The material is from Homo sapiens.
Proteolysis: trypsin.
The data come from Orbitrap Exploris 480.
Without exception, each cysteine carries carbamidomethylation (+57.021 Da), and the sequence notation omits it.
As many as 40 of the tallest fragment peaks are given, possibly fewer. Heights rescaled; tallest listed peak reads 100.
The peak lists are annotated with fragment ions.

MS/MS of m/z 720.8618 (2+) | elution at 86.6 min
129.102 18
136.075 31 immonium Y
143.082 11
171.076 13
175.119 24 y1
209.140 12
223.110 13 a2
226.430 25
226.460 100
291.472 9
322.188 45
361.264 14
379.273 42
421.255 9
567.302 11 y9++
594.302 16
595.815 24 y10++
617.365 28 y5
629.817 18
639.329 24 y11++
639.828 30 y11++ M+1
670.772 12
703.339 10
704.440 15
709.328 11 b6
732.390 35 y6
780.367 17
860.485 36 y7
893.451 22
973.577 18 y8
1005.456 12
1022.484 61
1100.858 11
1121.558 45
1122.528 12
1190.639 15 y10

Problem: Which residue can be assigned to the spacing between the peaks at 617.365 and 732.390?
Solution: The peaks are 115.025 apart, matching aspartate (D) with residue mass 115.027.

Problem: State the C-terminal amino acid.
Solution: R (arginine).

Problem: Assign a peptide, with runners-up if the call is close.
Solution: YSGCLKDIEISR
How sure: high

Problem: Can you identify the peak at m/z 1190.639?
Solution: m/z: 1190.639 | Ion: y10 | Description: the last 10 residues (GCLKDIEISR), charge 1+

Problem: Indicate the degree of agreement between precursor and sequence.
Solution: Calculated m/z 720.8612 implies an error of +0.8 ppm.

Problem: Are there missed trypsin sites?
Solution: Number missed: 1, directly after K6.

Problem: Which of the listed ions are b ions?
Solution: b6.